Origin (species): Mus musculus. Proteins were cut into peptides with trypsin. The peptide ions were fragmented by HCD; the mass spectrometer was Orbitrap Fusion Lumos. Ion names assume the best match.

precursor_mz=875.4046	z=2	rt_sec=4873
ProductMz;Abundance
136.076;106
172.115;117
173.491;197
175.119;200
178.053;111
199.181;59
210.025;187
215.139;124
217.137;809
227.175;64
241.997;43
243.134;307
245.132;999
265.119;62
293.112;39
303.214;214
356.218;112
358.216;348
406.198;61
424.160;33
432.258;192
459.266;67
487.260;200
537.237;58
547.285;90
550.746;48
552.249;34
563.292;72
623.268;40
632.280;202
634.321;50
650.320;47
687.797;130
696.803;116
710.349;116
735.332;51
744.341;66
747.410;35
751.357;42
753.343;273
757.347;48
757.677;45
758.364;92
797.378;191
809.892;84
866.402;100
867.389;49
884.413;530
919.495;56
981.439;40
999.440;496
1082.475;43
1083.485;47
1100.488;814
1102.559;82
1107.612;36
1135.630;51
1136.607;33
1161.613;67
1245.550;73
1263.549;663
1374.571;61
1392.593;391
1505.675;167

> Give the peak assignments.
m/z 175.119: y1 +R
m/z 303.214: y2 +K
m/z 432.258: y3 +E
m/z 547.285: y4 +D
m/z 710.349: y5 +Y
m/z 797.378: y6 +S
m/z 884.413: y7 +S
m/z 999.440: y8 +D
m/z 1100.488: y9 +T
m/z 550.746: y9²⁺
m/z 1263.549: y10 +Y
m/z 632.280: y10²⁺
m/z 1392.593: y11 +E
m/z 696.803: y11²⁺
m/z 1505.675: y12 +L
m/z 753.343: y12²⁺
m/z 809.892: y13²⁺ +L
m/z 245.132: b2 +ML
m/z 358.216: b3 +L
m/z 487.260: b4 +E
m/z 650.320: b5 +Y
m/z 866.402: b7 +TD
m/z 867.389: y7-NH3
m/z 981.439: y8-H2O
m/z 1082.475: y9-H2O
m/z 1245.550: y10-H2O
m/z 623.268: y10-H2O²⁺
m/z 1374.571: y11-H2O
m/z 687.797: y11-H2O²⁺
m/z 744.341: y12-H2O²⁺
m/z 217.137: a2
m/z 459.266: a4
m/z 199.181: int(LL-CO)
m/z 215.139: int(LE-CO)
m/z 227.175: int(LL)
m/z 243.134: int(LE)
m/z 265.119: int(YT)
m/z 293.112: int(EY)
m/z 356.218: int(LLE)
m/z 406.198: int(LEY)
m/z 136.076: imm(Y)
m/z 1083.485: y9-H2O 13C

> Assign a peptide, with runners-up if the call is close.
MLLEYTDSSYDEKR
How sure: confident
Other candidates: nothing close

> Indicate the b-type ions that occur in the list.
b2, b3, b4, b5 and b7.

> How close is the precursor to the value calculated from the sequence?
Calculated m/z 875.4036 implies an error of +1.1 ppm.

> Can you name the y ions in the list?
y1, y2, y3, y4, y5, y6, y7, y8, y9, y10, y11, y12 and y13.

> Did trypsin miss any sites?
1: after K13.